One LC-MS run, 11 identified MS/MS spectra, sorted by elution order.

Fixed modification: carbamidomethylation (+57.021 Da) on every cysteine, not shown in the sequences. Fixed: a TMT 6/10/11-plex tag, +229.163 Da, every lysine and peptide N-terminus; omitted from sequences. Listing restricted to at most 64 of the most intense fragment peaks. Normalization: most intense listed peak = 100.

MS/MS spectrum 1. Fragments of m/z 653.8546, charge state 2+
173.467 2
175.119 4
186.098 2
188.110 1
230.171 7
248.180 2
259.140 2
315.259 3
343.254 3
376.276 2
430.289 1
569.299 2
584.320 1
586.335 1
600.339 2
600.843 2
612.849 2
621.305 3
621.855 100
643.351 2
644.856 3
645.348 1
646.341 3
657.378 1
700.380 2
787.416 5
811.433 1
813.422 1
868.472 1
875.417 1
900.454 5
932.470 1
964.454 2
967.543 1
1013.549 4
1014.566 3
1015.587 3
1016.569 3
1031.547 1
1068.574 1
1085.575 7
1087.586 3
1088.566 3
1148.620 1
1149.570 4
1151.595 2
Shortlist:
1. LSSM[Oxidation]GPGGVTR, 90%
Peak assignments: 175.119 = y1 +R, 586.335 = y6, 643.351 = y7 +G, 964.454 = y10 +SSM[Oxidation], 343.254 = b1 +L, 430.289 = b2 +S, 932.470 = b8, 1031.547 = b9 +V, 259.140 = y2-NH3, 569.299 = y6-NH3, 813.422 = y9-CH4SO, 900.454 = y10-CH4SO, 646.341 = b4-H2O, 657.378 = b5-CH4SO, 868.472 = b8-CH4SO, 967.543 = b9-CH4SO, 315.259 = a1, 621.855 = precursor-CH4SO++, 644.856 = precursor-H2O++, 645.348 = precursor-NH3++, 230.171 = cleaved tag

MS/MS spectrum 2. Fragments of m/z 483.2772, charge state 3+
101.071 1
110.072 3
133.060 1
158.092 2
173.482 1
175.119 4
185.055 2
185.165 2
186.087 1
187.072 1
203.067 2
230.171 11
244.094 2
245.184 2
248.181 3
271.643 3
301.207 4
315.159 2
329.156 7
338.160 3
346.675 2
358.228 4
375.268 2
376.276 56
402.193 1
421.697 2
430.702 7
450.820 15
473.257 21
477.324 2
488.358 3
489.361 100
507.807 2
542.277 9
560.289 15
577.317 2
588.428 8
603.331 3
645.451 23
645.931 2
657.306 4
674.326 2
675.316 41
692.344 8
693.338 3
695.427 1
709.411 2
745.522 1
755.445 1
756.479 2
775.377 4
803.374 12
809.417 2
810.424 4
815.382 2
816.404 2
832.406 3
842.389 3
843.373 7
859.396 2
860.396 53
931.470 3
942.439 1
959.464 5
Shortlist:
1. AGDSDQGVLK, 99%
Peak assignments: 376.276 = y1 +K, 489.361 = y2 +L, 245.184 = y2++, 588.428 = y3 +V, 645.451 = y4 +G, 301.207 = b1 +A, 358.228 = b2 +G, 473.257 = b3 +D, 560.289 = b4 +S, 675.316 = b5 +D, 803.374 = b6 +Q, 860.396 = b7 +G, 959.464 = b8 +V, 756.479 = y5-NH3, 542.277 = b4-H2O, 657.306 = b5-H2O, 842.389 = b7-H2O, 843.373 = b7-NH3, 942.439 = b8-NH3, 775.377 = a6, 832.406 = a7, 931.470 = a8, 158.092 = int. QG-CO, 185.055 = int. DS-H2O, 186.087 = int. QG, 203.067 = int. DS, 244.094 = int. DQ, 101.071 = immonium Q, 230.171 = cleaved tag

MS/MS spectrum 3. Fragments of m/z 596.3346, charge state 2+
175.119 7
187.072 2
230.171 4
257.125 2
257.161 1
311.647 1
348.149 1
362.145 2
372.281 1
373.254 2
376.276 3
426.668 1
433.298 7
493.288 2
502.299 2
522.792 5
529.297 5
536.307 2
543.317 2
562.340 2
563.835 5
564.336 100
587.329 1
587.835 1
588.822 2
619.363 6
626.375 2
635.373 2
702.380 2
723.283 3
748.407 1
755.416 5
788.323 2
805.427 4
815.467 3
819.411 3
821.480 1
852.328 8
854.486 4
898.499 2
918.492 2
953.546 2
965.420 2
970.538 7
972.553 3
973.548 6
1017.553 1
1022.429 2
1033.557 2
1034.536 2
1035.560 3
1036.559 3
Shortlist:
1. M[Oxidation]LAEEVVR, 90%
Peak assignments: 175.119 = y1 +R, 373.254 = y3 +VV, 502.299 = y4 +E, 702.380 = y6 +AE, 815.467 = y7 +L, 819.411 = b5, 918.492 = b6 +V, 1017.553 = b7 +V, 257.161 = y2-NH3, 543.317 = b3-H2O, 626.375 = b4-CH4SO, 755.416 = b5-CH4SO, 854.486 = b6-CH4SO, 953.546 = b7-CH4SO, 564.336 = precursor-CH4SO++, 587.329 = precursor-H2O++, 230.171 = cleaved tag, 587.835 = precursor-H2O++ 13C

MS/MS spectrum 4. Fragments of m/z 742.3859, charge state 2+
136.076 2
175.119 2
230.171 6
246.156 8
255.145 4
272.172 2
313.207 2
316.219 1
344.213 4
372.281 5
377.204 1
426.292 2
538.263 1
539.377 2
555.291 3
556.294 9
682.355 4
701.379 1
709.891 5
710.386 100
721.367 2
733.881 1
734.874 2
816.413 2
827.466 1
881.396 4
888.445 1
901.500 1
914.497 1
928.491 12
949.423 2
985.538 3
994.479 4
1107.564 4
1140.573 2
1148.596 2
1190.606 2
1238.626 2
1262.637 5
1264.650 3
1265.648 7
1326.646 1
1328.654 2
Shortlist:
1. M[Oxidation]IICGASAYPR, 90%
Peak assignments: 175.119 = y1 +R, 272.172 = y2 +P, 721.367 = y7, 881.396 = y8 +C, 994.479 = y9 +I, 1107.564 = y10 +I, 377.204 = b1 +M[Oxidation], 255.145 = y2-NH3, 426.292 = b2-CH4SO, 539.377 = b3-CH4SO, 827.466 = b6-CH4SO, 914.497 = b7-CH4SO, 985.538 = b8-CH4SO, 1148.596 = b9-CH4SO, 710.386 = precursor-CH4SO++, 136.076 = immonium Y, 230.171 = cleaved tag
Likely co-fragmented peptide: NPDPYLPPDAR/2 at m/z 742.39, with 246.156 = y2, 555.291 = y5, 556.294 = b3, 816.413 = b5, 928.491 = y8, 1140.573 = y10, 1238.626 = b9

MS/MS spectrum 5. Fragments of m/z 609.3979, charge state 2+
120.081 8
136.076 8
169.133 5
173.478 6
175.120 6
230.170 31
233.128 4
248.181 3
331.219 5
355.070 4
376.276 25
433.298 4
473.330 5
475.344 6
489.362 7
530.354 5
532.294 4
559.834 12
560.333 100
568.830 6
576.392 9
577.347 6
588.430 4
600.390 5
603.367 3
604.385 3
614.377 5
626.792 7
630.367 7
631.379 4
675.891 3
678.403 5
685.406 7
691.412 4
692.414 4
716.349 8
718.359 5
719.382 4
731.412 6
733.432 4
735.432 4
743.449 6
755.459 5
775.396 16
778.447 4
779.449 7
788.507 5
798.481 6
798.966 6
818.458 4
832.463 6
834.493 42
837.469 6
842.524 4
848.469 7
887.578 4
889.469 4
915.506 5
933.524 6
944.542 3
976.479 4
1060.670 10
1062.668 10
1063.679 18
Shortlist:
1. TVAELVK, 90%
Peak assignments: 376.276 = y1 +K, 475.344 = y2 +V, 588.430 = y3 +L, 788.507 = y5 +AE, 887.578 = y6 +V, 331.219 = b1 +T, 630.367 = b4 +VAE, 743.449 = b5 +L, 842.524 = b6 +V, 473.330 = a3, 600.390 = precursor-H2O++, 230.170 = cleaved tag

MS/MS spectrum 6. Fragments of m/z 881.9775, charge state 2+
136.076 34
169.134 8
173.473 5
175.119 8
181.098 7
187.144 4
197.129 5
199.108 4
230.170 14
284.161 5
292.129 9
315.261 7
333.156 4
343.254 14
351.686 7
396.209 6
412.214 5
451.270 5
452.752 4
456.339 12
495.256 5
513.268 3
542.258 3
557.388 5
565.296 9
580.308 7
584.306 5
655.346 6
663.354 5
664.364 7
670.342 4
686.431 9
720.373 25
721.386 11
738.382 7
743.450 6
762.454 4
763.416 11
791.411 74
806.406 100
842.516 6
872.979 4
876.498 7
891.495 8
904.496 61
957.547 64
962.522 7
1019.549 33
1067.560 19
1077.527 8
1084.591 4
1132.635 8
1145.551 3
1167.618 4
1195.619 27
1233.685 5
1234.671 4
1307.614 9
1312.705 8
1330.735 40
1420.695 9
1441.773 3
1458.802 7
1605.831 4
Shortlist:
1. LITEGVDPEELYR, 99%
Peak assignments: 175.119 = y1 +R, 451.270 = y3 +LY, 580.308 = y4 +E, 806.406 = y6 +PE, 1077.527 = y9 +GVD, 1307.614 = y11 +TE, 1420.695 = y12 +I, 343.254 = b1 +L, 456.339 = b2 +I, 557.388 = b3 +T, 686.431 = b4 +E, 743.450 = b5 +G, 842.516 = b6 +V, 957.547 = b7 +D, 1312.705 = b10 +PEE, 315.261 = a1, 872.979 = precursor-H2O++, 136.076 = immonium Y, 230.170 = cleaved tag
Likely co-fragmented peptide: GTSSTGALYQPVSGATAATIQPTIGAVQVTTSTR/4 at m/z 881.22, with 565.296 = y5, 663.354 = b5, 664.364 = y6, 720.373 = b6, 791.411 = b7, 891.495 = y8, 904.496 = b8, 962.522 = y9, 1019.549 = y10, 1067.560 = b9, 1132.635 = y11, 1195.619 = b10, 1233.685 = y12, 1330.735 = y13, 1458.802 = y14

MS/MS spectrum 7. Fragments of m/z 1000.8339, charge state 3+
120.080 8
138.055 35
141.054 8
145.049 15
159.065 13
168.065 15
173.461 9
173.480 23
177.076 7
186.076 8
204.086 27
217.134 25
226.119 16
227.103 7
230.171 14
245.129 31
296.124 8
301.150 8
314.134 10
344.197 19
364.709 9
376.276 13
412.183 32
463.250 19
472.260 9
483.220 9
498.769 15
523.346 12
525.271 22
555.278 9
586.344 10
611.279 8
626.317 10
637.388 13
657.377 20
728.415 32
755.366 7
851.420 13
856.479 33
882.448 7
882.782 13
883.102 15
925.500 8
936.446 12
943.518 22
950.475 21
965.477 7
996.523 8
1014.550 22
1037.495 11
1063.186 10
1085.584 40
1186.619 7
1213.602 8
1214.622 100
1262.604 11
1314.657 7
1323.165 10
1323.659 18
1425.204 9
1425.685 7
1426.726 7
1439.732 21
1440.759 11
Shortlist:
1. VEQAAQSAAEPQPDTLGAAPEGQPFVY, 90%
Peak assignments: 525.271 = y4, 936.446 = y8, 586.344 = b3 +VEQ, 657.377 = b4 +A, 728.415 = b5 +A, 856.479 = b6 +Q, 943.518 = b7 +S, 1014.550 = b8 +A, 1085.584 = b9 +A, 1214.622 = b10 +E, 1439.732 = b12 +PQ, 925.500 = b7-H2O, 996.523 = b8-H2O, 296.124 = int. PDT-H2O, 314.134 = int. PDT, 344.197 = int. PFV, 412.183 = int. PEGQ, 472.260 = int. QPFV, 555.278 = int. PDTLGA, 120.080 = immonium F, 230.171 = cleaved tag

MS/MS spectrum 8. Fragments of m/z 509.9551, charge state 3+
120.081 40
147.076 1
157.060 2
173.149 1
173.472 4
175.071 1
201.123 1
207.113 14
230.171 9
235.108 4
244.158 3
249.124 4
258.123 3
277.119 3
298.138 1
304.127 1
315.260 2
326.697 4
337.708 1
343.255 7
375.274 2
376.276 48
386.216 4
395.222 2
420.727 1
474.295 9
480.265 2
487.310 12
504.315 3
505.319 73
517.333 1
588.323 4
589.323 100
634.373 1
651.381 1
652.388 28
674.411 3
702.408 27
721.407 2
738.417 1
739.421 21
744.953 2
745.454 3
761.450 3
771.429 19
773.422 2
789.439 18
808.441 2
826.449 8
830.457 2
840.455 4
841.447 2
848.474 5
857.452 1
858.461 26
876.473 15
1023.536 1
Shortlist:
1. IMDISSFEK, 99%
Peak assignments: 376.276 = y1 +K, 505.319 = y2 +E, 652.388 = y3 +F, 326.697 = y3++, 739.421 = y4 +S, 826.449 = y5 +S, 343.255 = b1 +I, 474.295 = b2 +M, 589.323 = b3 +D, 702.408 = b4 +I, 789.439 = b5 +S, 876.473 = b6 +S, 1023.536 = b7 +F, 487.310 = y2-H2O, 244.158 = y2-H2O++, 634.373 = y3-H2O, 721.407 = y4-H2O, 808.441 = y5-H2O, 771.429 = b5-H2O, 858.461 = b6-H2O, 315.260 = a1, 674.411 = a4, 761.450 = a5, 848.474 = a6, 147.076 = int. SS-CO, 157.060 = int. SS-H2O, 175.071 = int. SS, 201.123 = int. IS, 207.113 = int. SF-CO, 235.108 = int. SF, 249.124 = int. FE-CO, 277.119 = int. FE, 120.081 = immonium F, 230.171 = cleaved tag

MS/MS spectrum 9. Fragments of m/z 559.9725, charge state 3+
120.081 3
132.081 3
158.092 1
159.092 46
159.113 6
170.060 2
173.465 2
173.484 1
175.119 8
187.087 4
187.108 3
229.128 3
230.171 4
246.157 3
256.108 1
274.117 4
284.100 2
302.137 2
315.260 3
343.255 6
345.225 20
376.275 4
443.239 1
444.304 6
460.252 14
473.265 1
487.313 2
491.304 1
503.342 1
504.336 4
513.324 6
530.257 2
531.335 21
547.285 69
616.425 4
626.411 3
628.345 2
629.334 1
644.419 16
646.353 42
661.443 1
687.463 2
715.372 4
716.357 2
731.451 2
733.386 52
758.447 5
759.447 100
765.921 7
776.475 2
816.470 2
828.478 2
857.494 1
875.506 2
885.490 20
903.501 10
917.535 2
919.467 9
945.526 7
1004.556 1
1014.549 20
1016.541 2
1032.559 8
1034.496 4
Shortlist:
1. ITSLDWSVSDVAR, 99%
Peak assignments: 175.119 = y1 +R, 246.157 = y2 +A, 345.225 = y3 +V, 460.252 = y4 +D, 547.285 = y5 +S, 646.353 = y6 +V, 733.386 = y7 +S, 919.467 = y8 +W, 1034.496 = y9 +D, 343.255 = b1 +I, 444.304 = b2 +T, 531.335 = b3 +S, 644.419 = b4 +L, 759.447 = b5 +D, 945.526 = b6 +W, 1032.559 = b7 +S, 158.092 = y1-NH3, 229.128 = y2-NH3, 530.257 = y5-NH3, 628.345 = y6-H2O, 715.372 = y7-H2O, 716.357 = y7-NH3, 513.324 = b3-H2O, 626.411 = b4-H2O, 1014.549 = b7-H2O, 315.260 = a1, 503.342 = a3, 616.425 = a4, 731.451 = a5, 917.535 = a6, 159.113 = int. SV-CO, 187.108 = int. SV, 256.108 = int. WS-H2O, 274.117 = int. WS, 302.137 = int. VSD, 159.092 = immonium W, 230.171 = cleaved tag

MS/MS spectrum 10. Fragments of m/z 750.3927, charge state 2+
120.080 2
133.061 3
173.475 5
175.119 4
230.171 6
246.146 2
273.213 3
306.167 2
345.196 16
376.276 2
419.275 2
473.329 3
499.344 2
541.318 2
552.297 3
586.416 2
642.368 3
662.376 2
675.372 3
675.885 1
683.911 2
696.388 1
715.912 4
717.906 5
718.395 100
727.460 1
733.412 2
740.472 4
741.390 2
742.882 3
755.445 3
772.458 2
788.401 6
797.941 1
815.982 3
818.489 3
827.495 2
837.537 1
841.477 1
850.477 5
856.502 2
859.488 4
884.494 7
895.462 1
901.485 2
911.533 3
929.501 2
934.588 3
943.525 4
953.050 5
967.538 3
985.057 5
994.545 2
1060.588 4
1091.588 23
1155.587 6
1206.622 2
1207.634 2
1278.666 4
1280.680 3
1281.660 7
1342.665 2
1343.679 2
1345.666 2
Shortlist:
1. DPVTIEM[Oxidation]FFR, 90%
Peak assignments: 175.119 = y1 +R, 1155.587 = y9, 345.196 = b1 +D, 541.318 = b3 +PV, 642.368 = b4 +T, 755.445 = b5 +I, 884.494 = b6 +E, 552.297 = y4-CH4SO, 895.462 = y7-CH4SO, 1091.588 = y9-CH4SO, 727.460 = a5, 856.502 = a6, 718.395 = precursor-CH4SO++, 741.390 = precursor-H2O++, 120.080 = immonium F, 230.171 = cleaved tag

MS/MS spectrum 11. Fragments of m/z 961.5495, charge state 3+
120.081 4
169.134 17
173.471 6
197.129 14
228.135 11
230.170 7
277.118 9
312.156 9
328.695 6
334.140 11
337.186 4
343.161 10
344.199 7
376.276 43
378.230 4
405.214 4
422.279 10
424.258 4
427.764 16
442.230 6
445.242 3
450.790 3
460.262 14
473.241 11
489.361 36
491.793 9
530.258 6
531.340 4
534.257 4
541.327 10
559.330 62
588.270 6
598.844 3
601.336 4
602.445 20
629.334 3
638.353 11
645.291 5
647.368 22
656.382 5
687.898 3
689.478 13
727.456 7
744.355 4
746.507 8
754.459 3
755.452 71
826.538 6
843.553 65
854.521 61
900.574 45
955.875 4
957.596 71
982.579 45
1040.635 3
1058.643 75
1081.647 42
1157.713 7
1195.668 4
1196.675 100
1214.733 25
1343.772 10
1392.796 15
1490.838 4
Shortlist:
1. TEVPVVQVDPVFEGVTGGPGSLIK, 99%
Peak assignments: 376.276 = y1 +K, 489.361 = y2 +I, 602.445 = y3 +L, 689.478 = y4 +S, 843.553 = y6 +PG, 422.279 = y6++, 900.574 = y7 +G, 450.790 = y7++, 957.596 = y8 +G, 1058.643 = y9 +T, 1157.713 = y10 +V, 1214.733 = y11 +G, 1343.772 = y12 +E, 1490.838 = y13 +F, 460.262 = b2 +TE, 559.330 = b3 +V, 656.382 = b4 +P, 755.452 = b5 +V, 854.521 = b6 +V, 982.579 = b7 +Q, 1081.647 = b8 +V, 1196.675 = b9 +D, 1392.796 = b11 +PV, 1040.635 = y9-H2O, 531.340 = a3, 727.456 = a5, 955.875 = precursor-NH3+++, 169.134 = int. VP-CO, 197.129 = int. VP, 228.135 = int. VQ, 277.118 = int. FE, 312.156 = int. VDP, 334.140 = int. FEG, 343.161 = int. QVD, 344.199 = int. PVF, 424.258 = int. PVVQ, 442.230 = int. VQVD, 473.241 = int. PVFE, 629.334 = int. PVFEGV, 638.353 = int. PVVQVD, 120.081 = immonium F, 230.170 = cleaved tag

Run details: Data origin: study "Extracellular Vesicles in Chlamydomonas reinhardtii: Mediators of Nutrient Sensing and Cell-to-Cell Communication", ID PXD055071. The sample is from Chlamydomonas reinhardtii. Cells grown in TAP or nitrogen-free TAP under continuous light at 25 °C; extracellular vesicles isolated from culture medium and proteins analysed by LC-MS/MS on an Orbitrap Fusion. Conditions of this sample: material: extracellular vesicles from culture medium. Proteins were proteolysed with trypsin. These are HCD spectra acquired on Orbitrap Fusion.